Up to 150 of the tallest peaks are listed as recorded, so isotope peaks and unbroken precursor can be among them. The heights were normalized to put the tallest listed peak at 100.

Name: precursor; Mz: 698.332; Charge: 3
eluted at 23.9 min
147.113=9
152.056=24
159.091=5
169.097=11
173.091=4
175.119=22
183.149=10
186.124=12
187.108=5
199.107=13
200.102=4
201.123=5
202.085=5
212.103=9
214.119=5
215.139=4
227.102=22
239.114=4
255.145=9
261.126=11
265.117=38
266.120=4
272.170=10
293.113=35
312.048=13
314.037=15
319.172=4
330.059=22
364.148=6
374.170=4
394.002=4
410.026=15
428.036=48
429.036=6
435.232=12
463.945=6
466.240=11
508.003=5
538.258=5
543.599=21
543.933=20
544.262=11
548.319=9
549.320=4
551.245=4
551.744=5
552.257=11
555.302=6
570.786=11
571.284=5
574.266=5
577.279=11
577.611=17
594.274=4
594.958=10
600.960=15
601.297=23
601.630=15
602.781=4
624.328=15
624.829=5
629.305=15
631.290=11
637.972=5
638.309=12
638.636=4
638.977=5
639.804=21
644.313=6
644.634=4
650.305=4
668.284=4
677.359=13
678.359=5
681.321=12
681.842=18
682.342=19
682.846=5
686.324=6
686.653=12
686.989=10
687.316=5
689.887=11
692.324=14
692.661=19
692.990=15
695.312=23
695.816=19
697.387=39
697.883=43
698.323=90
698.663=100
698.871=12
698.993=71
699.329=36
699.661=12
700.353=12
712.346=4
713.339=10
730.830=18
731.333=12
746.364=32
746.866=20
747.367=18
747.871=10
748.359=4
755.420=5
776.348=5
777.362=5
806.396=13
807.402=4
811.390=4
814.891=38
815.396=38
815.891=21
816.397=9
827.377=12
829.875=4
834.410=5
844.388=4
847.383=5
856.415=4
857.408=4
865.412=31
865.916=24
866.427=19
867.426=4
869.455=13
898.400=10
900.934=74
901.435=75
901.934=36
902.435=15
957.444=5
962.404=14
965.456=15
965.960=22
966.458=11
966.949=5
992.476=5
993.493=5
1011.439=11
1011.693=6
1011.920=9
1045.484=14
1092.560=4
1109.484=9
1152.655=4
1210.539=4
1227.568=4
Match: YEATHEDRVWEELYPR
Match confidence: confident
Chemical formula: C94H133N25O30 | Backbone bonds with an ion: 14 of 15 | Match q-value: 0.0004 | Protein match: Bifunctional protein PutA (putA, A0A0H3C5Q1) | Measured neutral mass: 2091.974 Da
Fragment assignments:
* 698.663 = precursor^3 iso1
* 698.323 = precursor^3
* 901.435 = y14^2 iso1
* 900.934 = y14^2
* 698.993 = precursor^3 iso2
* 265.117 = a2
* 814.891 = y12^2
* 815.396 = y12^2 iso1
* 901.934 = y14^2 iso2
* 699.329 = precursor^3 iso3
* 293.113 = b2
* 746.364 = y11^2
* 865.412 = y13^2
* 865.916 = y13^2 iso1
* 601.297 = y14^3 iso1
* 965.960 = y15^2 iso1
* 175.119 = y1
* 815.891 = y12^2 iso2
* 746.866 = y11^2 iso1
* 682.342 = y10^2 iso1
* 692.661 = precursor-H2O^3 iso1
* 747.367 = y11^2 iso2
* 681.842 = y10^2
* 577.611 = y13^3 iso1
* 965.456 = y15^2
* 902.435 = y14^2 iso3
* 600.960 = y14^3
* 624.328 = y9^2
* 692.990 = precursor-H2O^3 iso2
* 601.630 = y14^3 iso2
* 692.324 = precursor-H2O^3
* 806.396 = y6
* 677.359 = y5
* 435.232 = y3
* 966.458 = y15^2 iso2
* 577.279 = y13^3
* 272.170 = y2
* 747.871 = y11^2 iso3
* 255.145 = y2-NH3
* 816.397 = y12^2 iso3
* 548.319 = y4
* 364.148 = b3
* 992.476 = y7
* 678.359 = y5 iso1
* 551.744 = b9^2 iso1
* 682.846 = y10^2 iso2
* 624.829 = y9^2 iso1
* 159.091 = imm(W)
* 266.120 = a2 iso1
* 807.402 = y6 iso1
* 551.245 = b9^2
* 829.875 = b13^2
* 856.415 = y13-H2O^2
* 549.320 = y4 iso1

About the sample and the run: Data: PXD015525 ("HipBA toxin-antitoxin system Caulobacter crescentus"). The sample analysed here came from Caulobacter vibrioides NA1000. Digestion protease: trypsin. How were the spectra acquired? On Q Exactive, using HCD.